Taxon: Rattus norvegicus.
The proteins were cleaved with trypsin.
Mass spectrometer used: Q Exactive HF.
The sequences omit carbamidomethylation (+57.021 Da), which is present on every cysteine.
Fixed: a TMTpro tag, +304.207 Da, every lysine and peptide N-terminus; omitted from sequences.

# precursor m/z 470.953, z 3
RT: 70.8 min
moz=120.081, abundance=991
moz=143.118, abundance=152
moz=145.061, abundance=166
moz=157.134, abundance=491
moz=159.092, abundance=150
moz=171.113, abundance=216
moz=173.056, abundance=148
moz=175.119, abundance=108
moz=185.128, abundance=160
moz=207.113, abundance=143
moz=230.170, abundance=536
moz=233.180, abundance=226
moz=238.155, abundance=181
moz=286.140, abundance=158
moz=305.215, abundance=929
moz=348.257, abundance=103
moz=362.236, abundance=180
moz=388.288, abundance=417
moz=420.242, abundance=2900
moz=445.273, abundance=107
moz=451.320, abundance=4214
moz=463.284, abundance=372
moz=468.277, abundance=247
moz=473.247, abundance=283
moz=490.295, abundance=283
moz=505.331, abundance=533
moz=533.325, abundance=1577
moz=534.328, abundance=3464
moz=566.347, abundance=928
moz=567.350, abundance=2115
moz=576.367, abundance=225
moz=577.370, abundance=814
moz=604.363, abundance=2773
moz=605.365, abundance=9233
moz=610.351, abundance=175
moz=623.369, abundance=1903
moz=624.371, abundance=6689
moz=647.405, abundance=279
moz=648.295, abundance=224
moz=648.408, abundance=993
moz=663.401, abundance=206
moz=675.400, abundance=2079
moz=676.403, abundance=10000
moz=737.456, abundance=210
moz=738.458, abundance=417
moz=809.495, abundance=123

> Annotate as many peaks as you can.
451.320 y1 +K, 566.347 y2 +D, 623.369 y3 +G, 420.242 b1 +D, 533.325 b2 +L, 604.363 b3 +A, 675.400 b4 +A, 505.331 a2, 576.367 a3, 647.405 a4, 143.118 internal-LG-CO, 145.061 internal-GD-CO, 157.134 internal-LA-CO, 171.113 internal-LG, 173.056 internal-GD, 185.128 internal-LA, 286.140 internal-LGD, 305.215 intact tag

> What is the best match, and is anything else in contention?
1. DLAALGDK | 99%